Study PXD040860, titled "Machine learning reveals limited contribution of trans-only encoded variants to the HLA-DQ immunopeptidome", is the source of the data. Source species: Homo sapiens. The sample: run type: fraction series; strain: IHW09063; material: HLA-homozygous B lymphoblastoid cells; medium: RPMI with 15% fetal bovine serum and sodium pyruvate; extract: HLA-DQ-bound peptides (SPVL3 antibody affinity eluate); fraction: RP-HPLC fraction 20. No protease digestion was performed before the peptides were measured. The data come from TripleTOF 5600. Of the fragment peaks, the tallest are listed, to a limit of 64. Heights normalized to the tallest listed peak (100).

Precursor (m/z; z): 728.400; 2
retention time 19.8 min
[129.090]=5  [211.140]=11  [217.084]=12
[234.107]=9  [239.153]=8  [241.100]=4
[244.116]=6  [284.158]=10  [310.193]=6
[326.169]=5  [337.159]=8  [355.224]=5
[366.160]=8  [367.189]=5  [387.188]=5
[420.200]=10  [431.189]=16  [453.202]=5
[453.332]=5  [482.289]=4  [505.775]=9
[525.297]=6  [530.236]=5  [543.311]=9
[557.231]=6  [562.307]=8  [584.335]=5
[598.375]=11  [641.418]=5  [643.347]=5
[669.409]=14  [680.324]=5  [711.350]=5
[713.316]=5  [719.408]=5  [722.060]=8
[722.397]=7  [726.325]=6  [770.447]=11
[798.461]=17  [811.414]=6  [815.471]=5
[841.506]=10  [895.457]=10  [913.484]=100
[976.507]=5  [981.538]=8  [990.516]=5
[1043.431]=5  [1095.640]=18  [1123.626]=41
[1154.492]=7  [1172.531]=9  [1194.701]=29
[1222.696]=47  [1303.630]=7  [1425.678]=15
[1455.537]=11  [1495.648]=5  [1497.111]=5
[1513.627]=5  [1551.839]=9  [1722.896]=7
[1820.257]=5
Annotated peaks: y2 at 234.107 | y5 at 543.311 | y12(2+) at 643.347 | b6 at 598.375 | b7 at 669.409 | b8 at 798.461 | b9 at 913.484 | b10(2+) at 505.775 | b11 at 1123.626 | b11(2+) at 562.307 | b12 at 1222.696 | y2-NH3 at 217.084 | y5-H2O at 525.297 | b3-NH3 at 310.193 | b9-H2O at 895.457 | a7 at 641.418 | a11 at 1095.640 | a12 at 1194.701 | parent-H2O(2+) at 719.408 | internal-DPL at 326.169
Suggested sequence: AVRLSAAEDPLVQS [secure]
Bond coverage: 8 of 13 | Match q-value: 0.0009 | From protein: Lanosterol synthase (LSS, P48449) | Residues: 245-258 | Taxon: Homo sapiens | Precursor neutral mass: 1454.785 Da